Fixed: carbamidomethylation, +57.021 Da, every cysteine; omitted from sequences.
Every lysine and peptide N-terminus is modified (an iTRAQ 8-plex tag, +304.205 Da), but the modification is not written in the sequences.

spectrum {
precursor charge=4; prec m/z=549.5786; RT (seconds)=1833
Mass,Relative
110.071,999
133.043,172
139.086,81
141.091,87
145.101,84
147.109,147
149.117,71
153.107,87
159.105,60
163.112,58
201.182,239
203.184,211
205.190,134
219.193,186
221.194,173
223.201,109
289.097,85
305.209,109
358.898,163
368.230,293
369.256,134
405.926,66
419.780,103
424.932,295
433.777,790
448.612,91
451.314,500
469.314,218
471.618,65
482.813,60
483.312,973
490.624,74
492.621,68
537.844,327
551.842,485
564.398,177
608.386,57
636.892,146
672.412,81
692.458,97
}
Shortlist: {"KEVHLGACGALK": 0.99}
Modifications: only the fixed ones
Explained intensity: 66%
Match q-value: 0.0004
Precursor neutral mass: 2194.285 Da
Annotated peaks:
m/z 110.071: immonium H
m/z 133.043: immonium C(cam)
m/z 289.097: int. GAC
m/z 305.209: cleaved tag
m/z 368.230: b4^3+
m/z 369.256: b1^2+
m/z 405.926: b5^3+
m/z 424.932: b6^3+
m/z 433.777: b2^2+
m/z 448.612: b7^3+
m/z 451.314: y1
m/z 483.312: b3^2+
m/z 551.842: b4^2+
m/z 564.398: y2
m/z 608.386: b5^2+
m/z 636.892: b6^2+
m/z 672.412: b7^2+
m/z 692.458: y4

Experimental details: Biological source: Capra hircus. Sample conditions: strain: Anhui white goat; material: ovary; itraq mix: prepubertal and pubertal ovaries. Protein digestion was performed with trypsin. Mass spectrometer: Q Exactive HF.